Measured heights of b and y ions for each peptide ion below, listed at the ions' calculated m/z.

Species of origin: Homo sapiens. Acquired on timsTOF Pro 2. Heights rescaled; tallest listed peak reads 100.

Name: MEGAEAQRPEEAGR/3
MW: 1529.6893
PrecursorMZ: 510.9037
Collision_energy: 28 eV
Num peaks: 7
407.712 38 y7^2
471.741 52 y8^2
518.192 38 b5
635.810 31 y12^2
658.315 100 y6
700.332 70 y13^2
814.417 32 y7

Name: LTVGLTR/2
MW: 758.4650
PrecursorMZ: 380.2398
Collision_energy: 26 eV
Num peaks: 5
215.139 20 b2
389.251 59 y3
446.272 100 y4
545.341 82 y5
646.388 20 y6

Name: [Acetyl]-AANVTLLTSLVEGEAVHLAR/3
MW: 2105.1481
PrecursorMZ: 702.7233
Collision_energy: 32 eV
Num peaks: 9
597.336 100 y11^2
640.852 59 y12^2
666.405 33 y6
826.467 71 b8
913.499 12 b9
1026.583 34 b10
1080.580 51 y10
1193.664 29 y11
1280.696 40 y12

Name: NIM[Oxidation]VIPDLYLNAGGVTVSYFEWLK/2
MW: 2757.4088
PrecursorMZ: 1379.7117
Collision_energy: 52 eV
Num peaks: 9
375.170 60 b3
474.238 27 b4
587.322 100 b5
684.375 80 b6
912.486 62 b8
972.483 92 y7
1075.549 25 b9
1172.599 25 y9
1302.676 27 b11

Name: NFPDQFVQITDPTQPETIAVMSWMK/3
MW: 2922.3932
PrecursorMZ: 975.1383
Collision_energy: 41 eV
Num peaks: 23
278.153 27 y2
464.233 65 y3
551.265 26 y4
602.257 12 b5
646.823 67 y11^2
710.852 41 y12^2
749.325 12 b6
781.374 59 y6
809.902 51 y14^2
848.394 67 b7
852.411 12 y7
965.495 13 y8
974.481 100 y17^2
976.452 40 b8
1066.542 13 y9
1088.045 52 y19^2
1089.536 65 b9
1161.579 28 y20^2
1190.584 12 b10
1195.585 34 y10
1292.638 39 y11
1305.611 62 b11
1631.770 27 b14

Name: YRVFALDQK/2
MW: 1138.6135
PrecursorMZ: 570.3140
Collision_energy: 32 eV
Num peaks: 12
147.113 74 y1
275.171 26 y2
390.198 100 y3
419.240 29 b3
503.282 65 y4
566.309 47 b4
574.320 79 y5
637.346 53 b5
721.388 57 y6
750.430 47 b6
865.457 71 b7
993.515 40 b8

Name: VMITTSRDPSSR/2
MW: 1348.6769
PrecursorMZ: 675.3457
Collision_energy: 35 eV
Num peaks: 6
446.236 100 y4
561.263 30 y5
904.456 64 b8
905.444 32 y8
1006.491 12 y9
1175.573 62 b11

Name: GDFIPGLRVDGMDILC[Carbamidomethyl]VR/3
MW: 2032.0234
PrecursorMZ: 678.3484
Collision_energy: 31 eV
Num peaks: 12
320.124 69 b3
433.208 20 b4
547.302 44 y4
660.386 19 y5
667.339 41 y11^2
723.881 25 y12^2
752.392 10 y13^2
800.919 100 y14^2
857.461 19 y15^2
906.454 9 y7
963.475 10 y8
1070.563 11 b10

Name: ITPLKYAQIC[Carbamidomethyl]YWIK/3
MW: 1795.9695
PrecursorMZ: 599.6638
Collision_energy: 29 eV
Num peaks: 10
215.139 69 b2
446.276 64 y3
609.340 100 y4
686.858 77 y10^2
769.370 18 y5
769.397 49 b12^2
791.926 43 y12^2
882.454 44 y6
1081.550 64 y8
1244.613 34 y9

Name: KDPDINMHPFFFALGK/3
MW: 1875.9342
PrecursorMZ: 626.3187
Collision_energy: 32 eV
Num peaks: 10
317.218 40 y3
388.255 15 y4
654.832 100 y11^2
683.336 29 b6
711.374 31 y12^2
814.376 16 b7
829.461 62 y7
926.513 15 y8
951.435 74 b8
1194.613 56 y10

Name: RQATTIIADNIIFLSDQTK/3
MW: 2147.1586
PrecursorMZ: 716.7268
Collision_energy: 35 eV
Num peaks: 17
336.195 34 b6^2
392.737 15 b7^2
428.256 40 b8^2
491.246 83 y4
542.791 38 b10^2
578.278 100 y5
599.333 74 b11^2
647.338 82 y11^2
671.383 95 b6
691.362 37 y6
784.468 49 b7
838.430 34 y7
855.505 60 b8
951.515 15 y8
970.532 37 b9
1084.575 32 b10
1197.659 37 b11

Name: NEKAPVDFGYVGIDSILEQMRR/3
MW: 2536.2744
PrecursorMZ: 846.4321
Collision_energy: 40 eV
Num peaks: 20
244.093 12 b2
372.188 25 b3
443.225 98 b4
516.785 16 y8^2
540.278 12 b5
574.298 5 y9^2
590.319 5 y4
639.346 5 b6
719.362 17 y5
754.373 10 b7
818.927 26 y14^2
892.462 32 y15^2
949.975 22 y16^2
999.509 25 y17^2
1032.562 14 y8
1048.036 100 y18^2
1083.554 71 y19^2
1147.589 12 y9
1147.602 20 y20^2
1277.616 19 b12